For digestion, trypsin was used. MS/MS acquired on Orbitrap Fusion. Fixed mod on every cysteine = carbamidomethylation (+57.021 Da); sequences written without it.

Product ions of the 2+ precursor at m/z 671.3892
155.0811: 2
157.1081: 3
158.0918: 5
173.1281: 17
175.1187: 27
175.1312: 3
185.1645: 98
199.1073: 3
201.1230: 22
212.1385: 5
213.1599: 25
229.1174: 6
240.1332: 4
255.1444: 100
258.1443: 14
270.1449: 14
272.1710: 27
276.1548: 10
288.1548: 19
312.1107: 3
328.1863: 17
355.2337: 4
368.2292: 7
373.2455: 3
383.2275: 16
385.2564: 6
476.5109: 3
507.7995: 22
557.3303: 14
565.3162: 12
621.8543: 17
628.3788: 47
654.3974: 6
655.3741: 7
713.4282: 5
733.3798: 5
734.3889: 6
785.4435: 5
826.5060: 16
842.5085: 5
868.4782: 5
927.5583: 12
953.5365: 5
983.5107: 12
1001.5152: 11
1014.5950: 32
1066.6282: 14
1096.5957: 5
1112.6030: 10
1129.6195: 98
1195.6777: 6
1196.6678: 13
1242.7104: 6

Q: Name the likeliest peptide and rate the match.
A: VIDSTIRPALEK
Chance of being right: 0.99

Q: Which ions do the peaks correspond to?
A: 185.1645 [a2] | 201.1230 [int. ID-CO] | 213.1599 [b2] | 229.1174 [int. ID] | 258.1443 [y2-H2O] | 276.1548 [y2] | 328.1863 [b3] | 507.7995 [y9^2] | 557.3303 [y5] | 565.3162 [y10^2] | 621.8543 [y11^2] | 713.4282 [y6] | 785.4435 [b7] | 826.5060 [y7] | 927.5583 [y8] | 953.5365 [b9] | 1014.5950 [y9] | 1066.6282 [b10] | 1112.6030 [y10-NH3] | 1129.6195 [y10] | 1195.6777 [b11] | 1242.7104 [y11]